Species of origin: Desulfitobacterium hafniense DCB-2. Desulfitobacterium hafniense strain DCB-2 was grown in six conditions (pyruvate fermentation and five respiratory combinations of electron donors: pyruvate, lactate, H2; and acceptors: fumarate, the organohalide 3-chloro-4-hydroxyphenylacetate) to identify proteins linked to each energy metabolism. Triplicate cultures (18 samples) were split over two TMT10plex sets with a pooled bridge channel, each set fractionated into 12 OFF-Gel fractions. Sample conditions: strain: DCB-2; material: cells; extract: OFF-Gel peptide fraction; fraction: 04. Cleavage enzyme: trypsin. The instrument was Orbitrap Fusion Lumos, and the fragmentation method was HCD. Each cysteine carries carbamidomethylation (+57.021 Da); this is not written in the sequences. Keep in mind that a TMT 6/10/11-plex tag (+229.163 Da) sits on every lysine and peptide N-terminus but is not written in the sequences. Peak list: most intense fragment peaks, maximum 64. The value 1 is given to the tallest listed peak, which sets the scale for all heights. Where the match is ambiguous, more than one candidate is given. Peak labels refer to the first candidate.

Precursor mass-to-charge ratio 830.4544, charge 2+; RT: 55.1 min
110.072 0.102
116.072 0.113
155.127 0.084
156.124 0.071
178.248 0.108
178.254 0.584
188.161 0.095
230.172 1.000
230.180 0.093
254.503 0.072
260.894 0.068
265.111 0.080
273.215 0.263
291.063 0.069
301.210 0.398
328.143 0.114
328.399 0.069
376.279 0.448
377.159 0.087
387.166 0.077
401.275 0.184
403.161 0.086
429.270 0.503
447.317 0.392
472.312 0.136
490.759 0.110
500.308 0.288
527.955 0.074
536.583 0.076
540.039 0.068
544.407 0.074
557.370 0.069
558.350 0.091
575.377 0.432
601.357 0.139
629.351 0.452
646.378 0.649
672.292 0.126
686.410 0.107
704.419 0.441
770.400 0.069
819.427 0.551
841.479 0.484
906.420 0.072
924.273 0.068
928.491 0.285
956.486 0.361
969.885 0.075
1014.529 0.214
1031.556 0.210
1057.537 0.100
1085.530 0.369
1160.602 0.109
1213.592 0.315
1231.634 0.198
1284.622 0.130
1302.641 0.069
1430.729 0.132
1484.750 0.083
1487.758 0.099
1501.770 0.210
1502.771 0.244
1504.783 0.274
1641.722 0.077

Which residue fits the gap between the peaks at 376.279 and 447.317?
Spacing 71.038 -> alanine (A), residue mass 71.037.

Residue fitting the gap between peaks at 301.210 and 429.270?
Peak-to-peak difference 128.060; matches glutamine (Q), residue mass 128.059.

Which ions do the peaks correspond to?
376.279 = y1 | 447.317 = y2 | 575.377 = y3 | 704.419 = y4 | 841.479 = y5 | 1031.556 = y6 | 1160.602 = y7 | 1231.634 = y8 | 301.210 = b1 | 429.270 = b2 | 500.308 = b3 | 629.351 = b4 | 819.427 = b5 | 956.486 = b6 | 1085.530 = b7 | 1213.592 = b8 | 1284.622 = b9 | 557.370 = y3-H2O | 558.350 = y3-NH3 | 686.410 = y4-H2O | 1014.529 = y6-NH3 | 273.215 = a1 | 401.275 = a2 | 472.312 = a3 | 601.357 = a4 | 928.491 = a6 | 1057.537 = a7 | 328.143 = internal-W(kyn)H | 110.072 = Imm-H | 230.172 = whole tag

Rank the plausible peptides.
AQAEW(kyn)HEQAK
P(correct): 90%

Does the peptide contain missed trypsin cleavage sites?
No missed sites.

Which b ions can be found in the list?
b1, b2, b3, b4, b5, b6, b7, b8 and b9.

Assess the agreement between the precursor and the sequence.
The mass error is +9.7 ppm, as the calculated m/z is 830.4464.